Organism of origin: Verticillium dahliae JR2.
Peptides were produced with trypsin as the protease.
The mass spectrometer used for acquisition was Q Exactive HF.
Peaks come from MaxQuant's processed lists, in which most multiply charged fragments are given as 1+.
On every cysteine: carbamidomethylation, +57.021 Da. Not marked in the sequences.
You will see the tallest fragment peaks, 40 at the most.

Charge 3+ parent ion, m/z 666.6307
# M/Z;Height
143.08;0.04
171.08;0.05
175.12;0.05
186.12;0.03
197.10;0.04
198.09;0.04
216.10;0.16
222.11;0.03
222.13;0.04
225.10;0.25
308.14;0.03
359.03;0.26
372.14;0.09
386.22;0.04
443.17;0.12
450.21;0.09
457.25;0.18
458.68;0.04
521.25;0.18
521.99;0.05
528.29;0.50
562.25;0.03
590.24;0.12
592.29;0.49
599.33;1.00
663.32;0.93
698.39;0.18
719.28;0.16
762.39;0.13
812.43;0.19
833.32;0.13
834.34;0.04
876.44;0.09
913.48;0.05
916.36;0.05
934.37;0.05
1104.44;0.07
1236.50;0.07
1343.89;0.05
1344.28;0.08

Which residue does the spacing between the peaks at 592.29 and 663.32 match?
A gap of 71.03 fits alanine (A), residue mass 71.04.

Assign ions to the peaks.
175.12 y1+, 450.21 y3+, 521.25 y4+, 592.29 y5+, 663.32 y6+, 762.39 y7+, 876.44 y8+, 225.10 b2+, 372.14 b3+, 443.17 b4+, 590.24 b5+, 719.28 b6+, 833.32 b7+, 934.37 b8+, 1236.50 b11+, 386.22 y3-CH4SO+, 457.25 y4-CH4SO+, 528.29 y5-CH4SO+, 599.33 y6-CH4SO+, 698.39 y7-CH4SO+, 812.43 y8-CH4SO+, 308.14 b3-CH4SO+, 916.36 b8-H2O+, 458.68 b8-H2O++, 1104.44 b10-H2O+, 197.10 a2+, 562.25 a5+, 143.08 int. AA, 198.09 int. NT-H2O, 216.10 int. NT

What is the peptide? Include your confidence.
SHM[Oxidation]AFENTSTNVAAAQM[Oxidation]R [0.99]

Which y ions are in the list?
y1, y3, y4, y5, y6, y7 and y8.

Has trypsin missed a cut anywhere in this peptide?
Missed sites: 0.